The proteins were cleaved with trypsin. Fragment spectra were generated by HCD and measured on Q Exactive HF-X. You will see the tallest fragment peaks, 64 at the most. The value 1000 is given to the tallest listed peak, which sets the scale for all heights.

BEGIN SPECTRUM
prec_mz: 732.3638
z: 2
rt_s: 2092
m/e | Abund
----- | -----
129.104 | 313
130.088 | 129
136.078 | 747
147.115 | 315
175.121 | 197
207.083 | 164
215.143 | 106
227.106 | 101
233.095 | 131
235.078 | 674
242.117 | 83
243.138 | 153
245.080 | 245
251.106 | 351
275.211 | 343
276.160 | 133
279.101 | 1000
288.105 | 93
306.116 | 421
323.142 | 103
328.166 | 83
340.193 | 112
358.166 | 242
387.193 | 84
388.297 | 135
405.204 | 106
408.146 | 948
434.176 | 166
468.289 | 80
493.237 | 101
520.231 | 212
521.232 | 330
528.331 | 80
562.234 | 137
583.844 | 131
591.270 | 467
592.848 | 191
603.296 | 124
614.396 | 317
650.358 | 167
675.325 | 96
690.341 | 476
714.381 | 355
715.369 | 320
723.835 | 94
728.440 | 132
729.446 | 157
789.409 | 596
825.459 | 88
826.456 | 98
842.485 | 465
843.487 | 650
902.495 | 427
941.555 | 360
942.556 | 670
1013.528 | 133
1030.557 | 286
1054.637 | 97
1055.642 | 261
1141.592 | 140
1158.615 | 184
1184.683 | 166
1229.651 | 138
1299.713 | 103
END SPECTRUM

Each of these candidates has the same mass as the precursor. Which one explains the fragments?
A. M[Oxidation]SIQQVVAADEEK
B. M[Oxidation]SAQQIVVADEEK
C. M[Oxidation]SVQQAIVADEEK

Option B. Matched fragment ions of the b and y series: 7 for A, 16 for B and 8 for C.

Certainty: 99%
Identified fragments: 147.12 y1, 276.16 y2, 405.20 y3, 520.23 y4, 591.27 y5, 690.34 y6, 789.41 y7, 902.50 y8, 1030.56 y9, 1158.62 y10, 1229.65 y11, 235.08 b2, 306.12 b3, 434.18 b4, 562.23 b5, 675.33 b6, 129.10 y1-H2O, 130.09 y1-NH3, 387.19 y3-H2O, 1013.53 y9-NH3, 1141.59 y10-NH3, 242.12 b3-CH4SO, 288.11 b3-H2O, 207.08 a2, 328.17 internal AQQ
Likely interfering peptide: YDELVNNPEIKK [z=2] - 275.21 y2, 279.10 b2, 388.30 y3, 408.15 b3, 521.23 b4, 614.40 y5, 728.44 y6, 842.49 y7, 941.56 y8, 1054.64 y9